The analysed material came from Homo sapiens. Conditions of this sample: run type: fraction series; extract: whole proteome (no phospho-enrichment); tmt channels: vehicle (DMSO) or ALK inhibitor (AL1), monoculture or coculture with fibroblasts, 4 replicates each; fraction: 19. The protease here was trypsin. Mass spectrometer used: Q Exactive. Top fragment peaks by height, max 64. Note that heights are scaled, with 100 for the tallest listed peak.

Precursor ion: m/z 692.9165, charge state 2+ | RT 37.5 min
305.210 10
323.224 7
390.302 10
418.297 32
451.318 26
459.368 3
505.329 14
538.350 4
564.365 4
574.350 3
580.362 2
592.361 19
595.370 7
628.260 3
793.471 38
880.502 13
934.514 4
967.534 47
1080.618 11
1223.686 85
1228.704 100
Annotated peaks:
451.318	y1 +K[+304.2071]
538.350	y2 +S
595.370	y3 +G
793.471	y5 +PT
880.502	y6 +S
967.534	y7 +S
418.297	b1 +[+304.2071]-I
505.329	b2 +S
592.361	b3 +S
934.514	b7
574.350	b3-H2O
390.302	a1
564.365	a3
Match: [+304.2071]-ISSPTGSK[+304.2071]
Probability correct: 0.99
PTMs: a TMTpro tag on the N-terminus and a TMTpro tag on K8
Theoretical neutral mass: 1383.8219 Da
Error: -2.5 ppm
Matched intensity: 50%
Bonds covered: 6 of 7
Protein match: Prohibitin-2 (PHB2, Q99623)
Residues: 90-97
Protein's organism: Homo sapiens
Neutral mass: 1383.818 Da
Residues whose order the peaks leave open: P4-T5